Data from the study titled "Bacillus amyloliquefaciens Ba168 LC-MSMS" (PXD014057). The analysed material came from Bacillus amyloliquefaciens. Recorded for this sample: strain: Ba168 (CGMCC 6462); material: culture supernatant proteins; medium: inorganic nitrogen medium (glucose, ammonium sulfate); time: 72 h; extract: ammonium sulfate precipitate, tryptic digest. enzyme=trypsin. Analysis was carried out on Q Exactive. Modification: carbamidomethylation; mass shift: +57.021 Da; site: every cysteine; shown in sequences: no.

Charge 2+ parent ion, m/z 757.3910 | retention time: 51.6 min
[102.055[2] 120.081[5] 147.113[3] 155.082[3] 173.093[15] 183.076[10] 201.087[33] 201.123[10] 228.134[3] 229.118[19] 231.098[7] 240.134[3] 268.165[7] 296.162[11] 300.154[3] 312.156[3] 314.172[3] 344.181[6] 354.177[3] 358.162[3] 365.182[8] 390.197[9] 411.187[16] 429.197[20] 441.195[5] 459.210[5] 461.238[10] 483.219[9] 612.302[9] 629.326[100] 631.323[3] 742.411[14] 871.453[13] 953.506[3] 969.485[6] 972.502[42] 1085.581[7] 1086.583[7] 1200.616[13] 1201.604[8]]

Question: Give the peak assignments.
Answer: 147.113 is y1, 390.197 is y3, 461.238 is y4, 629.326 is y6, 742.411 is y7, 871.453 is y8, 972.502 is y9, 1085.581 is y10, 1200.616 is y11, 201.087 is b2, 314.172 is b3, 429.197 is b4, 612.302 is y6-NH3, 183.076 is b2-H2O, 296.162 is b3-H2O, 411.187 is b4-H2O, 102.055 is a1, 173.093 is a2, 201.123 is int(ID-CO), 229.118 is int(ID), 231.098 is int(TE), 240.134 is int(PAA), 300.154 is int(AID), 344.181 is int(ITE), 354.177 is int(PAAN), 459.210 is int(DITE), 483.219 is int(PAANE), 1086.583 is y10 iso1

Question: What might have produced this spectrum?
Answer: {"EAIDITEIPAANEK": "very high"}

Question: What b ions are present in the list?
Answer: b2, b3 and b4.